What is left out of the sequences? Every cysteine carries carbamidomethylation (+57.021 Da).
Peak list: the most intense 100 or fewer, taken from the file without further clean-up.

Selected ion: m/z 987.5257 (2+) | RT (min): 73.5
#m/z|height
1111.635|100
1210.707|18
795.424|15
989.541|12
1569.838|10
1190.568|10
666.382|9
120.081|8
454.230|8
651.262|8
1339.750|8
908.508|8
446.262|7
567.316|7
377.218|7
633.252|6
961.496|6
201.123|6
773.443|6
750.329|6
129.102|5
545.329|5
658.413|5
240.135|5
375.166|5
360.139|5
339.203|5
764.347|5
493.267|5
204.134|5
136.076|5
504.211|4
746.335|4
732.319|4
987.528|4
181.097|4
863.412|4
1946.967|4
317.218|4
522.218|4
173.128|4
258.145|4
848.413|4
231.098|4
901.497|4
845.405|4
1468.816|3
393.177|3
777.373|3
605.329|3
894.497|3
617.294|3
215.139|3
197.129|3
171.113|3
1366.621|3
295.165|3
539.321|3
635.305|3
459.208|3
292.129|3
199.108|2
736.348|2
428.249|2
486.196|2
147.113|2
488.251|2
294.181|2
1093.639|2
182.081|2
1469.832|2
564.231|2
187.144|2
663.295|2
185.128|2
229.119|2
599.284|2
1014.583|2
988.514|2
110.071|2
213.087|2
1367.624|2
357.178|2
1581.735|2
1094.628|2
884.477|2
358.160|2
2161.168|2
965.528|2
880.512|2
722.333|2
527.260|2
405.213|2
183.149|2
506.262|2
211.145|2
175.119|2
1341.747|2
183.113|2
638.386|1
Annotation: 147.11 y(1) +K | 204.13 y(2) +G | 317.22 y(3) +L | 446.26 y(4) +E | 545.33 y(5) +V | 658.41 y(6) +L | 773.44 y(7) +D | 901.50 y(8) +Q | 1014.58 y(9) +L | 1111.64 y(10) +P | 1210.71 y(11) +V | 1339.75 y(12) +E | 1569.84 y(14) +TE | 201.12 b(2) +IS | 258.15 b(3) +G | 405.21 b(4) +F | 506.26 b(5) +T | 635.31 b(6) +E | 764.35 b(7) +E | 863.41 b(8) +V | 129.10 y(1)-18 | 428.25 y(4)-18 | 884.48 y(8)-17 | 183.11 b(2)-18 | 240.14 b(3)-18 | 488.25 b(5)-18 | 617.29 b(6)-18 | 746.34 b(7)-18 | 845.41 b(8)-18 | 173.13 a(2) | 377.22 a(4) | 736.35 a(7) | 987.53 precursor(2+) | 171.11 internal LG | 183.15 internal PL-28 | 197.13 internal VP | 211.15 internal PL | 213.09 internal TE-18 | 229.12 internal EV | 231.10 internal TE | 292.13 internal SGF | 339.20 internal PLQ | 357.18 internal LQD | 358.16 internal EEV | 360.14 internal TEE | 393.18 internal SGFT | 454.23 internal PLQD | 459.21 internal TEEV | 567.32 internal PLQDL | 666.38 internal PLQDLV | 120.08 immonium F
Best candidate: ISGFTEEVPLQDLVELGK
Probability: 0.99
Formula: C89H144N20O30; Monoisotopic mass: 1973.0357 Da; Explained intensity: 64%; Backbone bonds with an ion: 16 of 17; Residues the ladder does not order: I1-S2

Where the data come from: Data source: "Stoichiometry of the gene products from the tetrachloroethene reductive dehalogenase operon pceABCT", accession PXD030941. Protein digestion was performed with trypsin. Instrument for these spectra: Orbitrap Exploris 480.